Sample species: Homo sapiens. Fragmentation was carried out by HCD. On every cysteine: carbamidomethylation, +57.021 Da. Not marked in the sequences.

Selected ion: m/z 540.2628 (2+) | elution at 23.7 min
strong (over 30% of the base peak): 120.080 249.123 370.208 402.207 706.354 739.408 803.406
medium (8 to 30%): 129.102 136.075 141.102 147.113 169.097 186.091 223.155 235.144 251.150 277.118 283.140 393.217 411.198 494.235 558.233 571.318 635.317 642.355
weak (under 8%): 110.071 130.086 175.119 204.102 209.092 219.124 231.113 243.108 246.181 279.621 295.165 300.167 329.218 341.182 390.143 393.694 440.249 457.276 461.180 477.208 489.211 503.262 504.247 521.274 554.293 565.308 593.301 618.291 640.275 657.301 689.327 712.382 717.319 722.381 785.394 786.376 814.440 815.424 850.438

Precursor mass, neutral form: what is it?
1078.511 Da, i.e. (m/z − 1.00728) × 2.

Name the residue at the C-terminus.
Residue: lysine (K).

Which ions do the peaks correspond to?
- y1, 147.11
- y2, 246.18
- y3, 393.22
- y4, 521.27
- y5, 635.32
- y6, 706.35
- y7, 803.41
- y7^2+, 402.21
- b2, 277.12
- y1-H2O, 129.10
- y1-NH3, 130.09
- y3-CH4SO, 329.22
- y4-CH4SO, 457.28
- y4-H2O, 503.26
- y4-NH3, 504.25
- y5-CH4SO, 571.32
- y5-NH3, 618.29
- y6-CH4SO, 642.36
- y6-NH3, 689.33
- y7-CH4SO, 739.41
- y7-NH3, 786.38
- y7-CH4SO^2+, 370.21
- y7-NH3^2+, 393.69
- a2, 249.12
- internal-PA-CO, 141.10
- internal-PA, 169.10
- internal-NQ, 243.11
- internal-PAN, 283.14
- internal-NQM(+15.99), 390.14
- internal-PANQ, 411.20
- internal-ANQM(+15.99), 461.18
- internal-NQM(+15.99)V, 489.21
- internal-PANQM(+15.99), 558.23
- internal-PANQM(+15.99)V, 657.30
- imm. F, 120.08

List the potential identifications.
FEPANQM(+15.99)VK
Assignment confidence: 99%